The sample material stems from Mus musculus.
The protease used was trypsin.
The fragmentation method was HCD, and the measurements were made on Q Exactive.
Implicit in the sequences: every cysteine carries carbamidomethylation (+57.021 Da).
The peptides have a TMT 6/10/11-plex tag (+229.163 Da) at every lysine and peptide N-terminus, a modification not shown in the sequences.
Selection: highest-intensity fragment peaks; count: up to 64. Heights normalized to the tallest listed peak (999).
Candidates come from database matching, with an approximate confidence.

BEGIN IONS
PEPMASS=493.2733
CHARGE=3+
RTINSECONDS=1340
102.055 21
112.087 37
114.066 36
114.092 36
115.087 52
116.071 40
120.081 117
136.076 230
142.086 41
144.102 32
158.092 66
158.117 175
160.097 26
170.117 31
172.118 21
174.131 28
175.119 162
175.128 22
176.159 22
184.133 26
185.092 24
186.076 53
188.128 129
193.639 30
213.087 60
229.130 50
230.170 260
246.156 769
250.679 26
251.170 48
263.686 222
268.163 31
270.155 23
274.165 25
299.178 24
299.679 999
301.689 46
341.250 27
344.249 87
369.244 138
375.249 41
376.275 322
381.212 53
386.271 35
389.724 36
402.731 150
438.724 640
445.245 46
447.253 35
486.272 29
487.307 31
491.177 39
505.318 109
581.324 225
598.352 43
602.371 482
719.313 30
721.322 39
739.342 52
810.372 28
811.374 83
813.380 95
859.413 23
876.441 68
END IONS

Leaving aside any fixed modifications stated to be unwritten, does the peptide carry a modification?
No, nothing to report.

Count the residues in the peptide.
It contains 8 residues.

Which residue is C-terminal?
Lysine, symbol K.

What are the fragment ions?
mz,ion
376.275,y1 +K
505.318,y2 +E
602.371,y3 +P
301.689,y3++
386.271,b1 +R
193.639,b1++
598.352,b3 +PD
299.679,b3++
381.212,b4++ +Y
876.441,b5 +D
438.724,b5++
487.307,y2-H2O
581.324,b3-NH3
859.413,b5-NH3
185.092,internal PD-CO
213.087,internal PD
491.177,internal PDYD
102.055,immonium E
112.087,immonium R-NH3
136.076,immonium Y
230.170,whole tag

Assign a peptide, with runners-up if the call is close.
{"RPDYDPEK": "very strong, 99%"}

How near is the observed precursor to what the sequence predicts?
Error +0.2 ppm vs. calculated m/z 493.2732.

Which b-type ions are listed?
b1, b3, b4 and b5.

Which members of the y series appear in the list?
y1, y2 and y3.

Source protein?
Conserved oligomeric Golgi complex subunit 5 (Cog5, Q8C0L8), residues 434 to 441.